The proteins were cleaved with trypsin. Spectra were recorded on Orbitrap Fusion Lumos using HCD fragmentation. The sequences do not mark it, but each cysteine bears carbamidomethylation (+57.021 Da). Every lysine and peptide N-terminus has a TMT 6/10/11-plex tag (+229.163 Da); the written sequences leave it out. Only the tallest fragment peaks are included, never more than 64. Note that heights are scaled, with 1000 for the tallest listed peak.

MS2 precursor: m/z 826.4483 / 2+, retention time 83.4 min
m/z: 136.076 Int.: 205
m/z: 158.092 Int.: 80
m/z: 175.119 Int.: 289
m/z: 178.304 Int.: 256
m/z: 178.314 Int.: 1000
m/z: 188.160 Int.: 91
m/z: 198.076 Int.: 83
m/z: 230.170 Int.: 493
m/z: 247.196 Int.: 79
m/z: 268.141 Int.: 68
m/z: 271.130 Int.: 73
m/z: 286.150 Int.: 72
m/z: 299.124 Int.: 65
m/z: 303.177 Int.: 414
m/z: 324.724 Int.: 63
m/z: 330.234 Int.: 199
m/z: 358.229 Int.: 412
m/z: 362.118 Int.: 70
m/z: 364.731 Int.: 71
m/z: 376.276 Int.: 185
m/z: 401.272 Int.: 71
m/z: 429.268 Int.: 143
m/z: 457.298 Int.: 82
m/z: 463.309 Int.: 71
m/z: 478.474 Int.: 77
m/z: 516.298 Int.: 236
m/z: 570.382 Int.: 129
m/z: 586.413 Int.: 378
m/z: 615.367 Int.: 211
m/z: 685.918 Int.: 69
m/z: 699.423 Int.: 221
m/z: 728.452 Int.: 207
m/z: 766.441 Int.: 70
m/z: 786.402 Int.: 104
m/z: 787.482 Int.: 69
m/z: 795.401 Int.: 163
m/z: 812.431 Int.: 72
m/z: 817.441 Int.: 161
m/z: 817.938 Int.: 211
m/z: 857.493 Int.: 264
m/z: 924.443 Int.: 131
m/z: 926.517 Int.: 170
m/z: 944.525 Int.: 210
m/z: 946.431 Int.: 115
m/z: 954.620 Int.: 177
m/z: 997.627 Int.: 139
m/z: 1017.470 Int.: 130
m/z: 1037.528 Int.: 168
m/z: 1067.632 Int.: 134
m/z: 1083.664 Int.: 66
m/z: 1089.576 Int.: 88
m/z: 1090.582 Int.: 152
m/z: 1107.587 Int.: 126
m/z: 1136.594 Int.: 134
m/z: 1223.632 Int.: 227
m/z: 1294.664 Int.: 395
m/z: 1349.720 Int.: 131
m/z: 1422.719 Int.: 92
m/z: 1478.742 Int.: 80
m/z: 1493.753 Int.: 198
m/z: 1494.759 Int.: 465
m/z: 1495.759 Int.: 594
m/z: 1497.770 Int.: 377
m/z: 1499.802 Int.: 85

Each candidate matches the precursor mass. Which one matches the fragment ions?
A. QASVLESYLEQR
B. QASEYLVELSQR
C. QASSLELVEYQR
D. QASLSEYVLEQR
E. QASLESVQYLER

Option A: QASVLESYLEQR.

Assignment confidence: 0.99
Assigned peaks:
y1 +R: 175.119
y2 +Q: 303.177
y6: 795.401
y7 +E: 924.443
y8 +L: 1037.528
y9 +V: 1136.594
y10 +S: 1223.632
y11 +A: 1294.664
b1 +Q: 358.229
b2 +A: 429.268
b3 +S: 516.298
b4 +V: 615.367
b5 +L: 728.452
b6 +E: 857.493
b7 +S: 944.525
b8 +Y: 1107.587
b10 +LE: 1349.720
y1-NH3: 158.092
y2-NH3: 286.150
b7-H2O: 926.517
b8-H2O: 1089.576
a1: 330.234
a2: 401.272
parent-H2O++: 817.441
parent-NH3++: 817.938
imm(Y): 136.076
cleaved tag: 230.170
Probably mixed in: GLGLEPTGIPIK, 2+, precursor 827.02. Ions: y1 376.276, b3 457.298, b4 570.382, y3 586.413, b5 699.423, y7 954.620, b9 1067.632, y8 1083.664